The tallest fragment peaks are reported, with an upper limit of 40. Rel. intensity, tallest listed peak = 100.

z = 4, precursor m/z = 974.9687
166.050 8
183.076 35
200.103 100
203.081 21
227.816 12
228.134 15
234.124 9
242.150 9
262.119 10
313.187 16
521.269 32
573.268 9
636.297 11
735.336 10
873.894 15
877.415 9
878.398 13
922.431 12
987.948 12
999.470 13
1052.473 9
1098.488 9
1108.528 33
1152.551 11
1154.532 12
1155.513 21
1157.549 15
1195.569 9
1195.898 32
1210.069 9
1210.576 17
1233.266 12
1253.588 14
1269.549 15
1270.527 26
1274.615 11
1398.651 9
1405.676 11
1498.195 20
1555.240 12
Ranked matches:
1. AQLNFSGAIADNFKAFVQLDYNAKDGGYGANN(deam)GSTTR 90%
Modifications: deamidation on N32
Monoisotopic mass: 3895.8402 Da
Precursor mass error: +1.4 ppm
Precursor neutral mass: 3895.846 Da
Ion assignments: 183.076 (b2-NH3), 200.103 (b2), 228.134 (internal LN), 234.124 (internal NF-CO), 242.150 (internal QL), 262.119 (internal NF), 313.187 (b3), 521.269 (y5), 636.297 (y6), 735.336 (y15++), 873.894 (y17++), 878.398 (y9), 987.948 (y19++), 1098.488 (y11), 1108.528 (y32+++), 1155.513 (y12), 1157.549 (y33+++), 1195.569 (y34+++), 1195.898 (y34+++ isotope), 1210.576 (y23++), 1233.266 (y35+++), 1270.527 (y13), 1274.615 (y24++), 1398.651 (y14), 1498.195 (y28++)

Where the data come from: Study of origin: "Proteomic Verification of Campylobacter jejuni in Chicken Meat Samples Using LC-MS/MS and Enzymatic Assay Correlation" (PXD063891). The sample analysed here came from Campylobacter jejuni. The sample: material: bacterial colonies isolated from retail chicken meat; medium: selective agar, microaerobic, 37 °C; extract: whole-cell lysate, in-gel trypsin digest. Protease for the digest: trypsin. Measurements were performed with Orbitrap Exploris 240 as the instrument.